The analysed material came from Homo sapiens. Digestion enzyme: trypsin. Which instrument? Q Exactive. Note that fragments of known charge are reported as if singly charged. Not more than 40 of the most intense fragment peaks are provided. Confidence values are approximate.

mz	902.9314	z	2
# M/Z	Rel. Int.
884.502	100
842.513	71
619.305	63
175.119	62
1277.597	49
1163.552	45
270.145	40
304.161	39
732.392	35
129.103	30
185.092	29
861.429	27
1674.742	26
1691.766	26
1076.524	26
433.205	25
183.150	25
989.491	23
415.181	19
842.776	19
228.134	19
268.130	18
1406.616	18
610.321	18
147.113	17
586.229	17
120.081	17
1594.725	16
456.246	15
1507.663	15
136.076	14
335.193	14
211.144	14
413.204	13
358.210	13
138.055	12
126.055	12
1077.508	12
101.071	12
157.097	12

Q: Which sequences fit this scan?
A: IPSTENSSQEISVEER
Assignment confidence: very high, 99%

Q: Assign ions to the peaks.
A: imm Q at 101.071; int. PS-CO at 157.097; y1 at 175.119; a2 at 183.150; int. PS at 185.092; b2 at 211.144; y2 at 304.161; int. PSTE at 415.181; y3 at 433.205; y5 at 619.305; y6 at 732.392; y7 at 861.429; y8 at 989.491; y9 at 1076.524; y10 at 1163.552; y11 at 1277.597; y13 at 1507.663; y14 at 1594.725; y15-NH3 at 1674.742; y15 at 1691.766

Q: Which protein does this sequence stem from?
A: Msx2-interacting protein (SPEN, Q96T58), residues 2405 to 2420.